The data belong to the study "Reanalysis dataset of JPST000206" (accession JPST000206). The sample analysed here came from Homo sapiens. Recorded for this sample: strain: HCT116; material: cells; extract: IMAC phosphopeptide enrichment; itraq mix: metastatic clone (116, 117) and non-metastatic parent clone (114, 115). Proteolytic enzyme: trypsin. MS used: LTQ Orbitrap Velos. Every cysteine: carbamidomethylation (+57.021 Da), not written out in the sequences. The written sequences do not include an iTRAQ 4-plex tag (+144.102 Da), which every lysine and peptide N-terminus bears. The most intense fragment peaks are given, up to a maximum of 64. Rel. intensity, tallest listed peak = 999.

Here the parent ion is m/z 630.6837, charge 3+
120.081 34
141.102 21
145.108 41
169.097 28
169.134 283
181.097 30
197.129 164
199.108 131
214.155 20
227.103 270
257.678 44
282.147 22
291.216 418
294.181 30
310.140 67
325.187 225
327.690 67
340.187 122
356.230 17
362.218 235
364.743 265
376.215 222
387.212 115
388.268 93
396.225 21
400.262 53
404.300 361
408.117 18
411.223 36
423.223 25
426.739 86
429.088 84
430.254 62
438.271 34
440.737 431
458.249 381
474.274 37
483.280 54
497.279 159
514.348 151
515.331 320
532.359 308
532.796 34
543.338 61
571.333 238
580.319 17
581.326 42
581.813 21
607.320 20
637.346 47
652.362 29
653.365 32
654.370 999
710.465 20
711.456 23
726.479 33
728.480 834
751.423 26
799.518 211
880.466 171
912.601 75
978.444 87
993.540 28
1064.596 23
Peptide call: AGNALT[Phospho]PELAPVQIK [high, 99%]
Modified residues: phosphorylation on T6
Molecular formula: C76[13C]6H141N20[15N]2O26P
Theoretical neutral mass: 1889.0267 Da
Bonds covered: 9 of 14
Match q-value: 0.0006
From protein: TCF3 fusion partner (TFPT, P0C1Z6)
Organism: Homo sapiens
Precursor neutral mass: 1889.029 Da
Order not fixed by the main ion series: A1-N3, T6-E8, P11-V12
Marked peaks:
int AP-28: 141.10
int AP: 169.10
int PV-28: 169.13
int PV: 197.13
int PE-28: 199.11
int PE: 227.10
y1: 291.22
int PVQ: 325.19
int PEL: 340.19
y5-17^2: 356.23
y5^2: 364.74
b3: 387.21
int APVQ: 396.23
y6^2: 400.26
y2: 404.30
int T[Phospho]PE: 408.12
int PELA: 411.22
a4: 430.25
int PVQI: 438.27
b4: 458.25
y3-18: 514.35
y3-17: 515.33
y3: 532.36
a5: 543.34
b5: 571.33
b6-98: 654.37
y5-17: 711.46
y5: 728.48
b7-98: 751.42
y6: 799.52
b8-98: 880.47
y7: 912.60
b8: 978.44
b10-98: 1064.60